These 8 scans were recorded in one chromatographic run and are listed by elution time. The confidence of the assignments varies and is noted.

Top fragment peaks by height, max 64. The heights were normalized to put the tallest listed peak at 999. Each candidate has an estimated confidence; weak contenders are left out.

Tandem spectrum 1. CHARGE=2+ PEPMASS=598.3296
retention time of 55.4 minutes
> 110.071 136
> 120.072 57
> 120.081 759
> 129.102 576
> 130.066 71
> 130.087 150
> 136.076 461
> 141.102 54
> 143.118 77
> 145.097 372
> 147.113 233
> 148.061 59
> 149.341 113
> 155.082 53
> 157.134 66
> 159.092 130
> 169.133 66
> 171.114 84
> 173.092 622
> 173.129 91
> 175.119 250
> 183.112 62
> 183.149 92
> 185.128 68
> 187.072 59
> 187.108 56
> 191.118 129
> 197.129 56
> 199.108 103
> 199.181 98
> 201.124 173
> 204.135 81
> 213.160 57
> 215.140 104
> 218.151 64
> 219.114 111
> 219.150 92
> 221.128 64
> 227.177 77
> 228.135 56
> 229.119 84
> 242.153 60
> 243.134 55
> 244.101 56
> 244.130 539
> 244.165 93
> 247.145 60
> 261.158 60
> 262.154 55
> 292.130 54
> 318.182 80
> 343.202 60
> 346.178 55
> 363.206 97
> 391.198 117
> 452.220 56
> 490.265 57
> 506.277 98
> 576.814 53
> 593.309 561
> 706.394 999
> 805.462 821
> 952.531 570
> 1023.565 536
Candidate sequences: {"TAAFVLSMLSR": 0.60, "TAAFVLAM(ox)LSR": 0.40}
Different peptides fit this precursor.
Annotated peaks (top candidate):
> 110.071 136 (n/a)
> 120.072 57 (n/a)
> 120.081 759 (F immonium)
> 129.102 576 (n/a)
> 130.066 71 (n/a)
> 130.087 150 (n/a)
> 136.076 461 (n/a)
> 141.102 54 (n/a)
> 143.118 77 (n/a)
> 145.097 372 (a2)
> 147.113 233 (n/a)
> 148.061 59 (n/a)
> 149.341 113 (n/a)
> 155.082 53 (b2-H2O)
> 157.134 66 (n/a)
> 159.092 130 (n/a)
> 169.133 66 (n/a)
> 171.114 84 (n/a)
> 173.092 622 (b2)
> 173.129 91 (LS-CO internal)
> 175.119 250 (y1)
> 183.112 62 (LS-H2O internal)
> 183.149 92 (n/a)
> 185.128 68 (n/a)
> 187.072 59 (n/a)
> 187.108 56 (n/a)
> 191.118 129 (AF-CO internal)
> 197.129 56 (n/a)
> 199.108 103 (n/a)
> 199.181 98 (n/a)
> 201.124 173 (LS internal)
> 204.135 81 (n/a)
> 213.160 57 (VL internal)
> 215.140 104 (n/a)
> 218.151 64 (n/a)
> 219.114 111 (AF internal)
> 219.150 92 (FV-CO internal)
> 221.128 64 (n/a)
> 227.177 77 (n/a)
> 228.135 56 (n/a)
> 229.119 84 (n/a)
> 242.153 60 (n/a)
> 243.134 55 (n/a)
> 244.101 56 (n/a)
> 244.130 539 (b3)
> 244.165 93 (n/a)
> 247.145 60 (FV internal)
> 261.158 60 (n/a)
> 262.154 55 (y2)
> 292.130 54 (n/a)
> 318.182 80 (AFV internal)
> 343.202 60 (n/a)
> 346.178 55 (n/a)
> 363.206 97 (a4)
> 391.198 117 (b4)
> 452.220 56 (n/a)
> 490.265 57 (b5)
> 506.277 98 (y4)
> 576.814 53 (n/a)
> 593.309 561 (y5)
> 706.394 999 (y6)
> 805.462 821 (y7)
> 952.531 570 (y8)
> 1023.565 536 (y9)

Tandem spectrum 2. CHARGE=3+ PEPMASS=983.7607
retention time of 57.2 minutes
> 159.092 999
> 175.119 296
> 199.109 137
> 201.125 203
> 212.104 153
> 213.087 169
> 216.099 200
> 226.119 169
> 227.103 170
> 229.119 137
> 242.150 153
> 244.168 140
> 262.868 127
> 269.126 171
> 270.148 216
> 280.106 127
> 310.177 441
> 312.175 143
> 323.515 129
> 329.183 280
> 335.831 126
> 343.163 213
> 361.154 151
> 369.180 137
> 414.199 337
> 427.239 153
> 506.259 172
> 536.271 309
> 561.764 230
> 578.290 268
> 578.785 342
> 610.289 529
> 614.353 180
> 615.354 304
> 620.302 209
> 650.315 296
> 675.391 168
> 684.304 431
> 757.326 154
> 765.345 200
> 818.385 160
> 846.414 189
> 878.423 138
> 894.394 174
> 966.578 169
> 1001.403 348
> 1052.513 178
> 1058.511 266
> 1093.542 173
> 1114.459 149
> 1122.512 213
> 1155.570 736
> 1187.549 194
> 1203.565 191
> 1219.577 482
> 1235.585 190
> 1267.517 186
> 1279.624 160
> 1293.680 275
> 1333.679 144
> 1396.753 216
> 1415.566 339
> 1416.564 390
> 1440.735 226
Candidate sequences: none found

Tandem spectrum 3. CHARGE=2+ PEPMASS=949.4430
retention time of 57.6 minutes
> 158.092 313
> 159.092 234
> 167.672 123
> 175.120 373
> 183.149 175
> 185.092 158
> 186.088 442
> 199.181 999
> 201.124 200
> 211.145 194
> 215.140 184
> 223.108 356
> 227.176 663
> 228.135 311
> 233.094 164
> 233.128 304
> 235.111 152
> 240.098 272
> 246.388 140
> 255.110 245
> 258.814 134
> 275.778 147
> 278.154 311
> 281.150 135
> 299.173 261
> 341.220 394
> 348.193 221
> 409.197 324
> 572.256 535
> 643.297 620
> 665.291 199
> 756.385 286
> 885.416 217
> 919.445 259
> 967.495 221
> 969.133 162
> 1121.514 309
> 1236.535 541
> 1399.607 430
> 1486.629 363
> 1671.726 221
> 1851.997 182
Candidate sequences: {"LINASYDADYLAYM(ox)MK": 0.85}
Annotated peaks:
> 158.092 313 (n/a)
> 159.092 234 (n/a)
> 167.672 123 (n/a)
> 175.120 373 (n/a)
> 183.149 175 (n/a)
> 185.092 158 (n/a)
> 186.088 442 (n/a)
> 199.181 999 (a2)
> 201.124 200 (n/a)
> 211.145 194 (n/a)
> 215.140 184 (n/a)
> 223.108 356 (n/a)
> 227.176 663 (b2)
> 228.135 311 (n/a)
> 233.094 164 (n/a)
> 233.128 304 (n/a)
> 235.111 152 (n/a)
> 240.098 272 (n/a)
> 246.388 140 (n/a)
> 255.110 245 (n/a)
> 258.814 134 (n/a)
> 275.778 147 (n/a)
> 278.154 311 (y2)
> 281.150 135 (n/a)
> 299.173 261 (INA internal)
> 341.220 394 (b3)
> 348.193 221 (YLA internal)
> 409.197 324 (n/a)
> 572.256 535 (n/a)
> 643.297 620 (n/a)
> 665.291 199 (n/a)
> 756.385 286 (n/a)
> 885.416 217 (n/a)
> 919.445 259 (n/a)
> 967.495 221 (n/a)
> 969.133 162 (n/a)
> 1121.514 309 (y9)
> 1236.535 541 (y10)
> 1399.607 430 (y11)
> 1486.629 363 (y12)
> 1671.726 221 (y14)
> 1851.997 182 (n/a)

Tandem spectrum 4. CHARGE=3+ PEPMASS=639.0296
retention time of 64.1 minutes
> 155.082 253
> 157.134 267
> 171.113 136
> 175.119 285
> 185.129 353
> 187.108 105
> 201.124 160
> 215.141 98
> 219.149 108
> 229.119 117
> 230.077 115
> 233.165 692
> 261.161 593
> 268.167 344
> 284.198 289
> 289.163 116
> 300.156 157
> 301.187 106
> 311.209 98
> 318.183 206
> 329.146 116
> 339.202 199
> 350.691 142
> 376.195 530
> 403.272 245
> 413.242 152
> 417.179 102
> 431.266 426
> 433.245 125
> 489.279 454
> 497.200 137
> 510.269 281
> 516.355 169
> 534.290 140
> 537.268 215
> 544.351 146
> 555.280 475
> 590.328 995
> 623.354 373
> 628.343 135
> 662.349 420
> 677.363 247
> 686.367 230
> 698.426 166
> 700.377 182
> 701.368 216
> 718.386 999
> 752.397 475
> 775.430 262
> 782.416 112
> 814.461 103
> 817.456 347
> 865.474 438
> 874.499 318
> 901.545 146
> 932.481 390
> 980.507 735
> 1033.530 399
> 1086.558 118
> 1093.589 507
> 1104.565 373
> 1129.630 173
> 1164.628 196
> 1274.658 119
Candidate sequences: no peptide assigned

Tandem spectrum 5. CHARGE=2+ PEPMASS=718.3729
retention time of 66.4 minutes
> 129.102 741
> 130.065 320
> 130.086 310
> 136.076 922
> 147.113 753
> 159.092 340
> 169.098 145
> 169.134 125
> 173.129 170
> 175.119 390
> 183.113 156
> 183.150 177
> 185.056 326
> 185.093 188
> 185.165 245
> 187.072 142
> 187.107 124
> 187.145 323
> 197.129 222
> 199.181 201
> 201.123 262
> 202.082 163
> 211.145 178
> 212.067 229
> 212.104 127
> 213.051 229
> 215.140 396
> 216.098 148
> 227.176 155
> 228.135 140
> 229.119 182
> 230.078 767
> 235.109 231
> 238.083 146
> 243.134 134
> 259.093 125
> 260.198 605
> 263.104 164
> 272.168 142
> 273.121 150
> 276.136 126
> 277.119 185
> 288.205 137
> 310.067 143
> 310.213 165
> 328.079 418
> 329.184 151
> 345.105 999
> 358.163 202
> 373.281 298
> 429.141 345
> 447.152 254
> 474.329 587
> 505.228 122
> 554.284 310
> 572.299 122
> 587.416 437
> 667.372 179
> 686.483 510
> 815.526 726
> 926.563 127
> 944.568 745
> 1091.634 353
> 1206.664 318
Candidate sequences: {"DNN(deam)FEEVITLIK": 0.90}
Annotated peaks:
> 129.102 741 (y1-H2O)
> 130.065 320 (n/a)
> 130.086 310 (y1-NH3)
> 136.076 922 (n/a)
> 147.113 753 (y1)
> 159.092 340 (n/a)
> 169.098 145 (n/a)
> 169.134 125 (n/a)
> 173.129 170 (n/a)
> 175.119 390 (n/a)
> 183.113 156 (n/a)
> 183.150 177 (n/a)
> 185.056 326 (n/a)
> 185.093 188 (n/a)
> 185.165 245 (n/a)
> 187.072 142 (n/a)
> 187.107 124 (n/a)
> 187.145 323 (IT-CO internal)
> 197.129 222 (IT-H2O internal)
> 199.181 201 (LI-CO internal)
> 201.123 262 (EV-CO internal)
> 202.082 163 (a2)
> 211.145 178 (n/a)
> 212.067 229 (b2-H2O)
> 212.104 127 (n/a)
> 213.051 229 (b2-NH3)
> 215.140 396 (IT internal)
> 216.098 148 (n/a)
> 227.176 155 (LI internal)
> 228.135 140 (n/a)
> 229.119 182 (EV internal)
> 230.078 767 (b2)
> 235.109 231 (N(deam)F-CO internal)
> 238.083 146 (n/a)
> 243.134 134 (n/a)
> 259.093 125 (EE internal)
> 260.198 605 (y2)
> 263.104 164 (N(deam)F internal)
> 272.168 142 (n/a)
> 273.121 150 (n/a)
> 276.136 126 (n/a)
> 277.119 185 (FE internal)
> 288.205 137 (n/a)
> 310.067 143 (n/a)
> 310.213 165 (n/a)
> 328.079 418 (b3-NH3)
> 329.184 151 (n/a)
> 345.105 999 (b3)
> 358.163 202 (EEV internal)
> 373.281 298 (y3)
> 429.141 345 (n/a)
> 447.152 254 (n/a)
> 474.329 587 (y4)
> 505.228 122 (FEEV internal)
> 554.284 310 (n/a)
> 572.299 122 (n/a)
> 587.416 437 (y5)
> 667.372 179 (n/a)
> 686.483 510 (y6)
> 815.526 726 (y7)
> 926.563 127 (y8-H2O)
> 944.568 745 (y8)
> 1091.634 353 (y9)
> 1206.664 318 (y10)

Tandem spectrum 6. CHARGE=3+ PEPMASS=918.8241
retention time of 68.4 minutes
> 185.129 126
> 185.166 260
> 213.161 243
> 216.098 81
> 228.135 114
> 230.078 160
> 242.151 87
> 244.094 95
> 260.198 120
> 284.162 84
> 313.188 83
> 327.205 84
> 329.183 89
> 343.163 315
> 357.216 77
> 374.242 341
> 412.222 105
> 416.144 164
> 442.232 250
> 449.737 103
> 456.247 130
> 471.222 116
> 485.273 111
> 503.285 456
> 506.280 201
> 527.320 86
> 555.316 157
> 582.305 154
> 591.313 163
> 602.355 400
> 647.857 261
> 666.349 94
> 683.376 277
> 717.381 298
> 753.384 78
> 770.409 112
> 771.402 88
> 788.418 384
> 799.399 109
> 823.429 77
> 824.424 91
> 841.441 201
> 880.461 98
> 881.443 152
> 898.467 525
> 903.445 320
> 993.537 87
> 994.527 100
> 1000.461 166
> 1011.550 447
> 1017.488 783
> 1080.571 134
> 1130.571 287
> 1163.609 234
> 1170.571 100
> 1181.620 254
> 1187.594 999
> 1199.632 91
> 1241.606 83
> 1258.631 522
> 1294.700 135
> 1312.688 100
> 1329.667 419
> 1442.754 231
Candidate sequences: {"LVNERLIAMAYGQIGMIQSYAQRK picked at isotope +1": 0.55, "LVNERLIAMAYGQ(deam)IGMIQSYAQRK": 0.20}
The extra dalton could be deamidation or an isotope peak.
Annotated peaks (top candidate):
> 185.129 126 (n/a)
> 185.166 260 (a2)
> 213.161 243 (b2)
> 216.098 81 (n/a)
> 228.135 114 (n/a)
> 230.078 160 (n/a)
> 242.151 87 (n/a)
> 244.094 95 (n/a)
> 260.198 120 (n/a)
> 284.162 84 (n/a)
> 313.188 83 (n/a)
> 327.205 84 (b3)
> 329.183 89 (n/a)
> 343.163 315 (n/a)
> 357.216 77 (n/a)
> 374.242 341 (n/a)
> 412.222 105 (n/a)
> 416.144 164 (n/a)
> 442.232 250 (n/a)
> 449.737 103 (n/a)
> 456.247 130 (b4)
> 471.222 116 (n/a)
> 485.273 111 (n/a)
> 503.285 456 (n/a)
> 506.280 201 (n/a)
> 527.320 86 (n/a)
> 555.316 157 (n/a)
> 582.305 154 (y10-H2O++)
> 591.313 163 (y10++)
> 602.355 400 (n/a)
> 647.857 261 (y11++)
> 666.349 94 (b12++)
> 683.376 277 (n/a)
> 717.381 298 (n/a)
> 753.384 78 (n/a)
> 770.409 112 (n/a)
> 771.402 88 (n/a)
> 788.418 384 (n/a)
> 799.399 109 (n/a)
> 823.429 77 (n/a)
> 824.424 91 (n/a)
> 841.441 201 (n/a)
> 880.461 98 (y7)
> 881.443 152 (n/a)
> 898.467 525 (n/a)
> 903.445 320 (n/a)
> 993.537 87 (y8)
> 994.527 100 (n/a)
> 1000.461 166 (n/a)
> 1011.550 447 (n/a)
> 1017.488 783 (n/a)
> 1080.571 134 (n/a)
> 1130.571 287 (n/a)
> 1163.609 234 (y10-H2O)
> 1170.571 100 (n/a)
> 1181.620 254 (y10)
> 1187.594 999 (n/a)
> 1199.632 91 (n/a)
> 1241.606 83 (n/a)
> 1258.631 522 (n/a)
> 1294.700 135 (y11)
> 1312.688 100 (n/a)
> 1329.667 419 (n/a)
> 1442.754 231 (b13-NH3)

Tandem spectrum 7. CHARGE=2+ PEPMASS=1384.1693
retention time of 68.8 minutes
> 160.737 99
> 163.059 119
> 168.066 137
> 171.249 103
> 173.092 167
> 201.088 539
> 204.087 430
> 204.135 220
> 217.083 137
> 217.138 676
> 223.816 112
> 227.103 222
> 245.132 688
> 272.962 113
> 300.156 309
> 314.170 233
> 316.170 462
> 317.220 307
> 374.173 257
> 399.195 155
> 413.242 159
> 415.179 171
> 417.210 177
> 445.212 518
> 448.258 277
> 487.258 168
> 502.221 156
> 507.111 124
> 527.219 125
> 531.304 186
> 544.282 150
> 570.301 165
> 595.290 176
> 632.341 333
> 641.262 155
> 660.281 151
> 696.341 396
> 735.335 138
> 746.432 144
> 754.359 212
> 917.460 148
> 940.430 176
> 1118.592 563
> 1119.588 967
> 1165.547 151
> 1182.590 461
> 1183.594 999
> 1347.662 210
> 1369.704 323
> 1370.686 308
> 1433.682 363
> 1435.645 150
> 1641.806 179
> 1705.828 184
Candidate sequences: {"MIAEVDTTNSGTISYPEFLTM(ox)MLGK picked at isotope +2": 0.80, "MIAEVDTTNSGTISYPEFLTMM(ox)LGK picked at isotope +2": 0.05}
Positional isomers that this scan does not fully resolve.
Annotated peaks (top candidate):
> 160.737 99 (n/a)
> 163.059 119 (n/a)
> 168.066 137 (n/a)
> 171.249 103 (n/a)
> 173.092 167 (n/a)
> 201.088 539 (n/a)
> 204.087 430 (n/a)
> 204.135 220 (y2)
> 217.083 137 (n/a)
> 217.138 676 (a2)
> 223.816 112 (n/a)
> 227.103 222 (n/a)
> 245.132 688 (b2)
> 272.962 113 (n/a)
> 300.156 309 (AEV internal)
> 314.170 233 (IAE internal)
> 316.170 462 (b3)
> 317.220 307 (y3)
> 374.173 257 (PEF internal)
> 399.195 155 (n/a)
> 413.242 159 (IAEV internal)
> 415.179 171 (AEVD internal)
> 417.210 177 (n/a)
> 445.212 518 (b4)
> 448.258 277 (y4)
> 487.258 168 (PEFL internal)
> 502.221 156 (n/a)
> 507.111 124 (n/a)
> 527.219 125 (n/a)
> 531.304 186 (n/a)
> 544.282 150 (b5)
> 570.301 165 (n/a)
> 595.290 176 (y5)
> 632.341 333 (y6-CH4SO)
> 641.262 155 (n/a)
> 660.281 151 (n/a)
> 696.341 396 (y6)
> 735.335 138 (PEFLTM(ox) internal)
> 746.432 144 (n/a)
> 754.359 212 (n/a)
> 917.460 148 (n/a)
> 940.430 176 (n/a)
> 1118.592 563 (y10-CH4SO)
> 1119.588 967 (y10-CH4SO isotope)
> 1165.547 151 (y10-NH3)
> 1182.590 461 (y10)
> 1183.594 999 (y10 isotope)
> 1347.662 210 (n/a)
> 1369.704 323 (n/a)
> 1370.686 308 (n/a)
> 1433.682 363 (n/a)
> 1435.645 150 (n/a)
> 1641.806 179 (n/a)
> 1705.828 184 (n/a)

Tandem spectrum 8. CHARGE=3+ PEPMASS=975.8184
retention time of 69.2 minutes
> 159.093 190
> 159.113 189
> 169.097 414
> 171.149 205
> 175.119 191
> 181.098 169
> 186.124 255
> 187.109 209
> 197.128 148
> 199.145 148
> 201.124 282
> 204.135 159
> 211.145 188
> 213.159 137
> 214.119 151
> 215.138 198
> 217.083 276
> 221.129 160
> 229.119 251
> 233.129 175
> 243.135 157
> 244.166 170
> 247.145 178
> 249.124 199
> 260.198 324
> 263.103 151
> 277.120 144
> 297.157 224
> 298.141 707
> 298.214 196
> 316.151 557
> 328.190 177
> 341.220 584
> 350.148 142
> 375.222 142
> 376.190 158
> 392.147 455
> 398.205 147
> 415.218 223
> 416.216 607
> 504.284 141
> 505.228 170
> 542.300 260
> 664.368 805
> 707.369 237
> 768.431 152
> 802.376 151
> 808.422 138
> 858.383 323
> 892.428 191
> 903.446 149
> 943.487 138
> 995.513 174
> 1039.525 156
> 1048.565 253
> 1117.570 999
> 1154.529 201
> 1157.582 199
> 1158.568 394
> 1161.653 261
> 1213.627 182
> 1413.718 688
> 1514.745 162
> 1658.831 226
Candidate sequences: {"VSQ(deam)VFEDLVTFGSTPAQPHDFVFDLK picked at isotope +1": 0.90}
Annotated peaks:
> 159.093 190 (n/a)
> 159.113 189 (a2)
> 169.097 414 (b2-H2O)
> 171.149 205 (n/a)
> 175.119 191 (n/a)
> 181.098 169 (n/a)
> 186.124 255 (n/a)
> 187.109 209 (b2)
> 197.128 148 (n/a)
> 199.145 148 (n/a)
> 201.124 282 (n/a)
> 204.135 159 (n/a)
> 211.145 188 (n/a)
> 213.159 137 (n/a)
> 214.119 151 (n/a)
> 215.138 198 (n/a)
> 217.083 276 (n/a)
> 221.129 160 (n/a)
> 229.119 251 (n/a)
> 233.129 175 (n/a)
> 243.135 157 (n/a)
> 244.166 170 (n/a)
> 247.145 178 (n/a)
> 249.124 199 (n/a)
> 260.198 324 (y2)
> 263.103 151 (n/a)
> 277.120 144 (n/a)
> 297.157 224 (PAQ internal)
> 298.141 707 (b3-H2O)
> 298.214 196 (n/a)
> 316.151 557 (b3)
> 328.190 177 (DLV internal)
> 341.220 584 (n/a)
> 350.148 142 (PHD internal)
> 375.222 142 (y3)
> 376.190 158 (Q(deam)VF internal)
> 392.147 455 (FED internal)
> 398.205 147 (TPAQ internal)
> 415.218 223 (b4)
> 416.216 607 (n/a)
> 504.284 141 (y4-H2O)
> 505.228 170 (Q(deam)VFE internal)
> 542.300 260 (n/a)
> 664.368 805 (n/a)
> 707.369 237 (y12++)
> 768.431 152 (y6)
> 802.376 151 (n/a)
> 808.422 138 (n/a)
> 858.383 323 (n/a)
> 892.428 191 (n/a)
> 903.446 149 (y16++)
> 943.487 138 (n/a)
> 995.513 174 (n/a)
> 1039.525 156 (n/a)
> 1048.565 253 (n/a)
> 1117.570 999 (y9)
> 1154.529 201 (n/a)
> 1157.582 199 (n/a)
> 1158.568 394 (n/a)
> 1161.653 261 (n/a)
> 1213.627 182 (n/a)
> 1413.718 688 (y12)
> 1514.745 162 (y13)
> 1658.831 226 (y15)

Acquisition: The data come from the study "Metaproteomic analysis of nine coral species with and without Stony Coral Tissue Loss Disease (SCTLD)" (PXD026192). Metaproteomic survey of the coral holobiont in nine reef-building coral species sampled as apparently healthy colonies or colonies with Stony Coral Tissue Loss Disease (SCTLD), to find molecular traits of disease progression shared across species. The runs here cover six species. Sample details: organism: Pseudodiploria strigosa; material: coral nubbin (tissue with skeleton). Enzyme: trypsin. Source instrument: Orbitrap Fusion Lumos.